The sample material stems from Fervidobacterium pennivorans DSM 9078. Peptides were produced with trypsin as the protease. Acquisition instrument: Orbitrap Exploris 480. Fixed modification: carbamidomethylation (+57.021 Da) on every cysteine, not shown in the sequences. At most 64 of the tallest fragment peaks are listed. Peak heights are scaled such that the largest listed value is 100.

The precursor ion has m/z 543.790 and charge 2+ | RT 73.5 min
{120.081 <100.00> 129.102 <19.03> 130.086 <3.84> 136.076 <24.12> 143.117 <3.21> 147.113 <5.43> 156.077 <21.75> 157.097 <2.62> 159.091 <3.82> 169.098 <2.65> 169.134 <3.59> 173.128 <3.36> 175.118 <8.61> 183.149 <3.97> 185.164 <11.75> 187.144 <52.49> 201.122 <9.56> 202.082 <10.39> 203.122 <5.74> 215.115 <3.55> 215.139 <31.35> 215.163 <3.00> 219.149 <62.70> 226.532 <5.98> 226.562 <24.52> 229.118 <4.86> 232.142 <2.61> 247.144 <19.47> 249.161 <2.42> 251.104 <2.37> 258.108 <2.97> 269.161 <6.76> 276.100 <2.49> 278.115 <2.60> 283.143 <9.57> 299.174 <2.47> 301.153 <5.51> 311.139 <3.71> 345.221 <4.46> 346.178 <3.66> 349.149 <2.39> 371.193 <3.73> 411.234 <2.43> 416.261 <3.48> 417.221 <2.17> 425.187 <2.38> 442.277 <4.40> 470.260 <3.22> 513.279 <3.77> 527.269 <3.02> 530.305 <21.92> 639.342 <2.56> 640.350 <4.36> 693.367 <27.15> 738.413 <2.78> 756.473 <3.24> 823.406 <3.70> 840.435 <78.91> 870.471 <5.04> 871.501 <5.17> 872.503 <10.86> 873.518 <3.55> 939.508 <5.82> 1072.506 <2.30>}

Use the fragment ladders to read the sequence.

With a charge of 2+, the precursor at m/z 543.790 amounts to 1085.565 Da as a neutral molecule.

y series read C-terminus first; origin at water plus a proton (19.018):
y1 175.118: +156.100 = R
y2 232.142: +57.024 = G
y3 345.221: +113.079 = L/I
y4 416.261: +71.040 = A
y5 530.305: +114.044 = N
y6 693.367: +163.062 = Y
y7 840.435: +147.068 = F
y8 939.508: +99.073 = V
Interval from the last y ion to the full peptide (MH+): 147.06 = F

Answer: the peptide is FVFYNALGR, with calculated mass 1085.566 Da. Caveat: nothing in these steps tells L from I.

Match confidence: almost certain, 99%
Matched peaks: 120.081 = imm F, 840.435 = y7, 219.149 = a2, 693.367 = y6, 136.076 = imm Y, 530.305 = y5, 247.144 = b2, 283.143 = internal FY-CO, 175.118 = y1, 939.508 = y8, 345.221 = y3, 513.279 = y5-NH3, 311.139 = internal FY, 823.406 = y7-NH3, 215.115 = y2-NH3, 416.261 = y4, 470.260 = y8 2+, 232.142 = y2, 278.115 = internal YN, 349.149 = internal YNA